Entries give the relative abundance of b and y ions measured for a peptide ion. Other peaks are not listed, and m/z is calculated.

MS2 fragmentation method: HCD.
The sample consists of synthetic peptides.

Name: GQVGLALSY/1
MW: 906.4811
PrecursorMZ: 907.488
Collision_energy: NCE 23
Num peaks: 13
186.087 1 b2
269.113 3 y2
285.156 2 b3
342.177 3 b4
382.197 3 y3
453.234 5 y4
455.261 25 b5
526.298 61 b6
566.318 4 y5
623.340 13 y6
639.382 100 b7
722.408 18 y7
726.414 70 b8

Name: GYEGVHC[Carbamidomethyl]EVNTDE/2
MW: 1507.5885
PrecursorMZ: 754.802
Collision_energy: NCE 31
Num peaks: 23
148.060 48 y1
221.092 44 b2
263.087 86 y2
350.135 8 b3
364.135 32 y3
407.156 7 b4
466.682 4 b8++
478.178 9 y4
506.225 5 b5
516.216 2 b9++
573.238 7 b10++
577.246 3 y5
623.761 15 b11++
643.283 31 b6
681.275 4 b12++
803.314 18 b7
932.357 66 b8
1031.425 100 b9
1145.468 58 b10
1159.468 7 y10
1246.516 16 b11
1288.511 4 y11
1361.543 10 b12

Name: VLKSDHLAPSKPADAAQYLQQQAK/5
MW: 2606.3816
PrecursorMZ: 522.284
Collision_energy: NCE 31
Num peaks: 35
147.113 17 y1
213.160 17 b2
218.150 8 y2
237.637 3 y4++
301.666 3 y5++
340.690 9 b6++
346.208 13 y3
358.208 6 y6++
397.232 20 b7++
432.751 51 b8++
448.926 2 b13+++
474.267 29 y4
481.277 8 b9++
487.268 6 b14+++
510.947 13 b15+++
534.626 30 b16+++
543.314 3 b5
577.313 29 b17+++
588.840 3 b11++
602.326 100 y5
631.667 3 b18+++
632.320 4 y11++
672.885 5 b13++
680.373 23 b6
715.410 29 y6
727.375 4 y20+++
730.399 9 b14++
756.385 6 y21+++
765.917 7 b15++
793.457 12 b7
801.436 25 b16++
864.494 32 b8
865.465 51 b17++
878.473 9 y7
946.997 2 b18++

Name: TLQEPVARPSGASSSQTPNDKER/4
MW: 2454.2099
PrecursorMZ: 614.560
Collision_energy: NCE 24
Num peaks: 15
215.139 9 b2
343.198 4 b3
472.240 10 b4
569.293 2 b5
572.947 100 y16+++
596.626 18 y17+++
662.000 24 y19+++
668.361 11 b6
705.014 3 y20+++
739.398 20 b7
747.700 5 y21+++
858.917 37 y16++
859.427 34 y7
894.435 6 y17++
992.496 6 y19++

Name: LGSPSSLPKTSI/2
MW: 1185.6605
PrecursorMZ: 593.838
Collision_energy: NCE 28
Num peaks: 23
132.102 3 y1
171.113 13 b2
219.134 7 y2
258.145 14 b3
320.182 2 y3
355.198 1 b4
442.230 1 b5
448.277 3 y4
465.269 100 y9++
508.785 23 y10++
528.290 5 b11++
529.262 2 b6
537.295 2 y11++
545.329 56 y5
642.346 6 b7
658.413 10 y6
745.445 14 y7
832.477 15 y8
929.530 26 y9
968.541 3 b10
1016.562 4 y10
1055.573 3 b11
1073.584 10 y11

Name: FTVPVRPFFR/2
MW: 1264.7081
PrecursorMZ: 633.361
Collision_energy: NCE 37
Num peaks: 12
175.119 100 y1
249.123 93 b2
322.187 7 y2
459.769 75 y7++
469.256 5 y3
509.303 23 y8++
559.827 18 y9++
566.309 70 y4
700.414 11 b6
918.531 39 y7
1017.599 5 y8
1091.604 16 b9

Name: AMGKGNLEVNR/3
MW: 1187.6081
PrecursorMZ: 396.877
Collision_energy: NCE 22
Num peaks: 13
175.119 2 y1
203.085 7 b2
289.162 5 y2
315.682 1 y5++
388.230 23 y3
401.200 1 b8++
465.262 3 y8++
493.773 100 y9++
517.273 12 y4
559.293 35 y10++
630.357 2 y5
672.350 4 b7
801.421 7 y7

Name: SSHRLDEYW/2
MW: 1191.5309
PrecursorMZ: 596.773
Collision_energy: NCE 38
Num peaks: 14
175.071 4 b2
205.097 49 y1
312.130 5 b3
348.675 31 b6++
368.160 10 y2
413.196 18 b7++
468.231 17 b4
494.728 2 b8++
581.315 4 b5
696.342 83 b6
825.385 100 b7
881.415 8 y6
988.448 17 b8
1018.474 6 y7